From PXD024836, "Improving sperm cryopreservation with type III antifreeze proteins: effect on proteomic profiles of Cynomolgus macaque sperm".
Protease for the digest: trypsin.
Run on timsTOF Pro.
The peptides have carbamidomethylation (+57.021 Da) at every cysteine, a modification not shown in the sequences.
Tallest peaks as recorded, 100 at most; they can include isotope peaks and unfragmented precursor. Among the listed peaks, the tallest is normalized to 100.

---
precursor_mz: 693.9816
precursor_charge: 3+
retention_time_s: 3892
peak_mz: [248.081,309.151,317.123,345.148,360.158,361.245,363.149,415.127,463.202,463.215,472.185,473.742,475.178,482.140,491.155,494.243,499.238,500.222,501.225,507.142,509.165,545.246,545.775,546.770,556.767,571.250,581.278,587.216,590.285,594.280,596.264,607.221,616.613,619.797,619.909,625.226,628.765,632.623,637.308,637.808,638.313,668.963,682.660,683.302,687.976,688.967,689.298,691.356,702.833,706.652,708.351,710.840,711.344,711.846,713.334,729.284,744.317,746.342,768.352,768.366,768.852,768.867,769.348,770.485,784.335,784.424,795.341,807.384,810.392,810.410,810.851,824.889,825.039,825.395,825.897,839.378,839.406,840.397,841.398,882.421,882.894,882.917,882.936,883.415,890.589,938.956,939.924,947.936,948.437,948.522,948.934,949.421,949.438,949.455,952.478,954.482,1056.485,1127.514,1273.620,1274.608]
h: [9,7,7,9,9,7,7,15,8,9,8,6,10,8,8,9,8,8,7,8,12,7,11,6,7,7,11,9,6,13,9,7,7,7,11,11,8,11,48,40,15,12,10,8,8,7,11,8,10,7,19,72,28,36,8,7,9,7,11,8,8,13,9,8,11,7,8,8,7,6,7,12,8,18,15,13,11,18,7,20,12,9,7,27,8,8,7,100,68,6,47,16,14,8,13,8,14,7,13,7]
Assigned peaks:
m/z 947.936: y16^2+
m/z 710.840: y12^2+
m/z 948.437: y16^2+ M+1
m/z 637.308: y11^2+
m/z 948.934: y16^2+ M+2
m/z 637.808: y11^2+ M+1
m/z 711.846: y12^2+ M+2
m/z 711.344: y12^2+ M+1
m/z 882.421: y15^2+
m/z 708.351: y6
m/z 825.395: y14^2+ M+1
m/z 638.313: y11^2+ M+2
m/z 825.897: y14^2+ M+2
m/z 415.127: b4-NH3
m/z 949.438: y16^2+ M+3
m/z 952.478: y8
m/z 768.867: y13^2+ M+1
m/z 1273.620: y11
m/z 824.889: y14^2+
m/z 839.406: y7
m/z 882.917: y15^2+ M+1
m/z 360.158: internal-MDL
m/z 768.366: y13^2+
m/z 463.202: internal-LMSM
m/z 687.976: p-H2O^3+
m/z 361.245: y3
m/z 545.246: b5
m/z 317.123: b3
Candidate: GQMDLDFPSHLMSMETLK
Assignment confidence: 99%
Alternative assignments: none found
PTMs: none
Formula: C89H142N22O29S3
Calculated monoisotopic mass: 2078.9475 Da
Precursor error: -11.8 ppm
Matched intensity: 51%
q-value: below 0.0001
Measured neutral mass: 2078.923 Da